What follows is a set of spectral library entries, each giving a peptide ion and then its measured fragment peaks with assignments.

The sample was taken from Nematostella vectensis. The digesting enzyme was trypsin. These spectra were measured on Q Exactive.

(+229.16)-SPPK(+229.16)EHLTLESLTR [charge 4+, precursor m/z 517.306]
102.055	53	Imm-E
110.071	683	Imm-H
158.092	34	y1-NH3
175.118	138	y1
187.143	92	int. LT-CO
215.138	69	int. LT
221.102	32	?
230.169	117	intact tag
259.139	54	y2-NH3
276.165	35	y2
317.201	117	b1
378.558	32	?
386.259	62	a2
389.249	31	y3
476.281	199	y4
498.805	102	?
567.333	34	?
587.311	42	y5-H2O
605.323	213	y5
718.406	210	y6
775.427	31	?
790.474	31	?
801.442	32	y7-H2O
818.470	37	y12-NH3++
819.453	326	y7
868.563	233	b4
932.537	64	y8
969.610	187	a5
997.604	999	b5
1033.661	209	?
1090.674	33	?
1106.668	397	a6
1116.652	39	b6-H2O
1134.662	792	b6
1219.752	52	a7
1247.745	70	b7
1330.784	162	b8-H2O
1348.793	73	b8
1415.872	57	?
2048.182	55	?
Confidence: confident

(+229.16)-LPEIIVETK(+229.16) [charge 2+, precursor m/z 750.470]
110.070	21	?
158.133	25	?
176.157	149	?
188.157	53	?
199.105	34	int. PE-CO
227.100	160	int. PE
229.163	21	?
229.183	27	?
230.167	999	intact tag
315.255	499	a1
340.182	176	int. PEI
342.246	20	?
343.250	817	b1
376.271	148	y1
425.271	32	?
453.265	78	int. PEII
477.317	246	y2
541.348	26	a3
552.332	26	int. PEIIV
569.342	154	b3
588.348	22	y3-H2O
606.358	238	y3
654.431	31	a4
682.425	126	b4
705.425	235	y4
795.507	117	b5
818.507	176	y5
894.575	66	b6
931.590	101	y6
1000.556	47	?
1023.615	64	b7
1060.632	34	y7
1124.661	21	b8
1139.673	34	y8-H2O
1157.683	647	y8
1270.767	47	?
1324.787	25	?
1341.803	67	?
1342.799	245	?
1481.911	22	?
Confidence: confident

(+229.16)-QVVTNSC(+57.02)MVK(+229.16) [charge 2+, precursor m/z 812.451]
140.047	242	?
158.135	63	?
168.065	62	?
176.159	192	?
188.159	109	?
230.169	999	intact tag
315.258	76	?
330.233	166	a1
343.253	112	?
358.227	532	b1
376.274	511	y1
429.301	96	a2
457.295	368	b2
471.311	74	?
475.343	127	y2
484.288	58	?
544.364	104	?
556.363	236	b3
606.382	73	y3
641.416	588	?
646.040	95	?
646.376	60	?
657.411	76	b4
771.453	61	b5
780.943	77	?
803.943	74	p-NH3++
804.440	164	?
853.440	96	y5
870.459	259	?
967.490	60	y6
983.543	140	?
1068.533	130	y7
1167.600	96	y8
1249.624	72	?
1266.670	56	y9
1267.672	151	?
1395.729	62	?
1449.751	65	?
1466.764	221	?
1467.765	531	?
Confidence: confident

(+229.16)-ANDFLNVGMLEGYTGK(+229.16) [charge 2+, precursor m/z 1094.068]
110.070	77	?
120.080	72	Imm-F
136.074	48	Imm-Y
140.045	77	?
158.134	57	?
175.117	54	?
176.157	160	?
188.157	102	?
230.167	999	intact tag
273.209	115	a1
301.203	191	b1
376.271	274	y1
415.245	138	b2
433.292	278	y2
473.322	85	?
534.339	248	y3
649.342	81	a4
677.337	307	b4
697.399	79	y4
754.420	295	y5
762.425	74	a5
790.419	247	b5
876.471	70	a6
883.461	167	y6
904.461	388	b6
975.534	63	a7
996.545	145	y7
1003.529	166	b7
1059.534	868	?
1085.564	108	?
1086.054	221	?
1127.582	52	y8
1184.604	285	y9
1191.591	83	b9
1283.675	75	y10
1304.672	51	b10
1397.712	93	y11
1658.864	108	?
2029.991	72	?
2030.999	164	?
Confidence: confident